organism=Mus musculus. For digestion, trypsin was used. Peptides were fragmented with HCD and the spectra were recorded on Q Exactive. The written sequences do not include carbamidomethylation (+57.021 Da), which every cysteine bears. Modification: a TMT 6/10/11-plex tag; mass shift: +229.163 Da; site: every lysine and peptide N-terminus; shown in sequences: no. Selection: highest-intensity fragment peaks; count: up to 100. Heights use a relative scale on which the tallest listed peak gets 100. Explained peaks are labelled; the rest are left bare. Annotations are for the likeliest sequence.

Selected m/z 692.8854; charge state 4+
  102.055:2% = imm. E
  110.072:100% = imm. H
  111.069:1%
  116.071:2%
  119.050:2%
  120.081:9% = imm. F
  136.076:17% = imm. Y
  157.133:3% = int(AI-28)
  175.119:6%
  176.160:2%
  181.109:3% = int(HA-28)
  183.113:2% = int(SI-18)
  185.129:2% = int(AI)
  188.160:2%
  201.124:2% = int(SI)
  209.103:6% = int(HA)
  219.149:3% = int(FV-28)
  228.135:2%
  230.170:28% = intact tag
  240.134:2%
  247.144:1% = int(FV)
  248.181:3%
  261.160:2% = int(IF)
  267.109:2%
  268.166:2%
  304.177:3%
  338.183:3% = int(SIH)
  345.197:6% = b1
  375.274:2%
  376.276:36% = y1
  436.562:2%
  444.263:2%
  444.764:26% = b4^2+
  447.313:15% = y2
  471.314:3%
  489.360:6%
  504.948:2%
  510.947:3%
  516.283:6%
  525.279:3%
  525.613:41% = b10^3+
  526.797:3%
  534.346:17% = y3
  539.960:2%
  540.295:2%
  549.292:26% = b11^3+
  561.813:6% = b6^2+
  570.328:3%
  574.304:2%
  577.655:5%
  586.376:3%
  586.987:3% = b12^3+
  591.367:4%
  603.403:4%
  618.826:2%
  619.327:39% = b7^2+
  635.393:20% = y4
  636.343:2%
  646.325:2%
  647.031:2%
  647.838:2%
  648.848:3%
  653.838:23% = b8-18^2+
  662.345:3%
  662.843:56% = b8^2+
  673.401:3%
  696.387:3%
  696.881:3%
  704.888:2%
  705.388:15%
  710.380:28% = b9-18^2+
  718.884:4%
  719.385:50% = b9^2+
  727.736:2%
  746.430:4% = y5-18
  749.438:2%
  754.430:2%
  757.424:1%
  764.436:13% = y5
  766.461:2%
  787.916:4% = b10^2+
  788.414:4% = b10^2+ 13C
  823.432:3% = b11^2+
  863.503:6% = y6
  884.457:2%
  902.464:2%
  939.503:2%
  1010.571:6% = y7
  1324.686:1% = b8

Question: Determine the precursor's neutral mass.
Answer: The neutral mass is 2767.512 Da, from (m/z − 1.00728) × 4.

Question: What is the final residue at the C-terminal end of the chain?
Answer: K (lysine).

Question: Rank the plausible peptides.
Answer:
- DAKDYADSIHAIFVETSAK	0.99

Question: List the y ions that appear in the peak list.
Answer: y1, y2, y3, y4, y5, y6 and y7.

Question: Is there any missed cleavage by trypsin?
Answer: n = 1; after K3.

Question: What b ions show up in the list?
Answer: b1, b4, b6, b7, b8, b9, b10, b11 and b12.